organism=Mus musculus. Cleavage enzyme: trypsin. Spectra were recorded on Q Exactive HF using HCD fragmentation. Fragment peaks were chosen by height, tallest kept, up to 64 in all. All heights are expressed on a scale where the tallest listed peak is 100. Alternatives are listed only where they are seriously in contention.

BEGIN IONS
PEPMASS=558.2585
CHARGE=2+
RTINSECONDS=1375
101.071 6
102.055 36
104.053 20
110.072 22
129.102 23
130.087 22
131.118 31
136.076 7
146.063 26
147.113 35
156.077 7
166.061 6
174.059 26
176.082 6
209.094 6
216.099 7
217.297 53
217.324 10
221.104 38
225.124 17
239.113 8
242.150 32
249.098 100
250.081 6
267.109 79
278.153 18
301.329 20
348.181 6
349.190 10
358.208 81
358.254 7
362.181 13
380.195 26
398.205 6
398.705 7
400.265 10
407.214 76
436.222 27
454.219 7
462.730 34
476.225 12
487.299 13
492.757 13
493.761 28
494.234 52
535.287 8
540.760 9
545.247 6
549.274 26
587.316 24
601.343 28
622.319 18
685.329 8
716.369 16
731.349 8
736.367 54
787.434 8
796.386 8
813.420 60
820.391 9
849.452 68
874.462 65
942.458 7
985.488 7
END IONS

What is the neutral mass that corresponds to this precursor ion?
It is 1114.502 Da, since (m/z − 1.00728) × 2 gives that value.

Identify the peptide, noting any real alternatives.
[Acetyl]-MEPDNSPRK (0.99)

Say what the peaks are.
Imm-E (102.055), Imm-M (104.053), y1-H2O (129.102), y1-NH3 (130.087), a1 (146.063), y1 (147.113), b1 (174.059), y7-H2O 2+ (398.205), y7-NH3 2+ (398.705), y3 (400.265), y7 2+ (407.214), y8-H2O 2+ (462.730), y4 (487.299), y5 (601.343), y6 (716.369), y7 (813.420), y8 (942.458)
Likely interfering peptide: EHINSVSAMK (2+), giving b2 (267.109), y2 (278.153), y3 (349.190), b3 (380.195), y4 (436.222), b4 (494.234), y5 (535.287), y6 (622.319), y7 (736.367), y8 (849.452)